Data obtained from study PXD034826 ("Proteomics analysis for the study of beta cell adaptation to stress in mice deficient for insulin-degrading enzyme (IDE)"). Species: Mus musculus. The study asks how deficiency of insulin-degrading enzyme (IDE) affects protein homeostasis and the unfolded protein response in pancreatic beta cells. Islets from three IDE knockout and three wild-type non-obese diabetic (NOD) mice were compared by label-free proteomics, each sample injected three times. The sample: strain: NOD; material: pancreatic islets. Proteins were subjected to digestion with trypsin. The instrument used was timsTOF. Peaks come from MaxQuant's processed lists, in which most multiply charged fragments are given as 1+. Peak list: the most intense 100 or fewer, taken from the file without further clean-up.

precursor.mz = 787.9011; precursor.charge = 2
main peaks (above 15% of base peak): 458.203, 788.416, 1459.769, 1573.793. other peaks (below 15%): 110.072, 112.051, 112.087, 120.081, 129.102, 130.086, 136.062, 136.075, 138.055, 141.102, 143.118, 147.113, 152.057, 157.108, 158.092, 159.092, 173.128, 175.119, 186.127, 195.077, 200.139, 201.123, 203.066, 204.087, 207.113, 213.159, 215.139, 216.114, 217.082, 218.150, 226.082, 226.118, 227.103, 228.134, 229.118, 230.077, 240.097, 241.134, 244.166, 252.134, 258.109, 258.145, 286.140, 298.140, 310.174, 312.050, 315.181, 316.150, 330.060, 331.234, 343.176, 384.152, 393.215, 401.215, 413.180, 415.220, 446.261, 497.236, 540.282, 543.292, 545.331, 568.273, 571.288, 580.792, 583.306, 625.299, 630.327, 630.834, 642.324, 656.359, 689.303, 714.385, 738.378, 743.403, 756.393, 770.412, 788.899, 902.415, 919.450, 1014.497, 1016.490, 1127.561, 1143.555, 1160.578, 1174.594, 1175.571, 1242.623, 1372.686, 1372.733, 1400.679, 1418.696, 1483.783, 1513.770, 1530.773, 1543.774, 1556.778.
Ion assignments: 1459.769 -> y12, 175.119 -> y1, 298.140 -> b3-H2O, 316.150 -> b3, 1143.555 -> y9-NH3, 401.215 -> y3, 902.415 -> y7-NH3, 1400.679 -> b12, 415.220 -> b4, 1242.623 -> y10-NH3, 1174.594 -> b10, 203.066 -> b2, 630.327 -> y10(2+), 112.087 -> R-NH3 immonium, 1372.733 -> y11, 919.450 -> y7, 580.792 -> y9(2+), 1160.578 -> y9, 630.834 -> y10(2+) isotope, 157.108 -> y1-H2O, 540.282 -> y4-NH3, 158.092 -> y1-NH3, 656.359 -> b6, 1372.686 -> a12
Candidate sequences: {"DSIVQLC[+57.0215]TTRPER": "99%"}
Modifications: carbamidomethylation on C7
Calculated monoisotopic mass: 1573.7882 Da
Explained intensity: 16%
Cleavages seen: 7 of 12
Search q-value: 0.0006
Order not shown by the fragments: Q5-L6, C7-R10, P11-E12